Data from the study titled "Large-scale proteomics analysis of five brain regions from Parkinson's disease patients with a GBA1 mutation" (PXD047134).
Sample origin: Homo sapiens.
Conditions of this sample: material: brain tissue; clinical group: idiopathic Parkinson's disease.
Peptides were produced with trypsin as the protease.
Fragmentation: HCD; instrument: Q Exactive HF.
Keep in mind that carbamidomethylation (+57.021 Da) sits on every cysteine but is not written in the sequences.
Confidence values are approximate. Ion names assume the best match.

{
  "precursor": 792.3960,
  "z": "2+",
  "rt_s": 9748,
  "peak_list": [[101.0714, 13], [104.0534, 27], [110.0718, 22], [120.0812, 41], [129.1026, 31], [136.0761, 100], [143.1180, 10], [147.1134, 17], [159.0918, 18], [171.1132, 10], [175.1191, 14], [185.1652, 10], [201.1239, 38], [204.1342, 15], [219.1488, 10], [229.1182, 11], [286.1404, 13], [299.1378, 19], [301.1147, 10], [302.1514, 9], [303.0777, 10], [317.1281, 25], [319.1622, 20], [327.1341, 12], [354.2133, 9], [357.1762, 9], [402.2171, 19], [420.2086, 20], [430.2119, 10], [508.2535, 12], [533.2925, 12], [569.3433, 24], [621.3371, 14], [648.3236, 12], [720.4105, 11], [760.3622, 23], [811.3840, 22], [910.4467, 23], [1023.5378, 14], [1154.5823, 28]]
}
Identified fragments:
  101.0714 a(2)
  104.0534 imm M
  129.1026 y(1)-H2O
  136.0761 imm Y
  143.1180 internal-GI-CO
  147.1134 y(1)
  171.1132 internal-GI
  201.1239 internal-DI-CO
  204.1342 y(2)
  229.1182 internal-DI
  302.1514 internal-MGI
  317.1281 b(4)
  319.1622 y(3)
  402.2171 a(5)
  420.2086 y(4)
  430.2119 b(5)
  533.2925 y(5)
  648.3236 y(6)
  811.3840 y(7)
  910.4467 y(8)
  1023.5378 y(9)
  1154.5823 y(10)
Peptide call: GAMGIMLVYDITN[+0.9840]GK
Confidence: 99%
Modified residues: deamidation on N13; Formula: C69H114N16O22S2; Calculated mass: 1582.7735 Da; Precursor mass error: +2.5 ppm; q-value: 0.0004; Source protein: Ras-related protein Rab-10 (RAB10, P61026); Location: 81-95; Precursor neutral mass: 1582.777 Da; Residues whose order the peaks leave open: G1-G4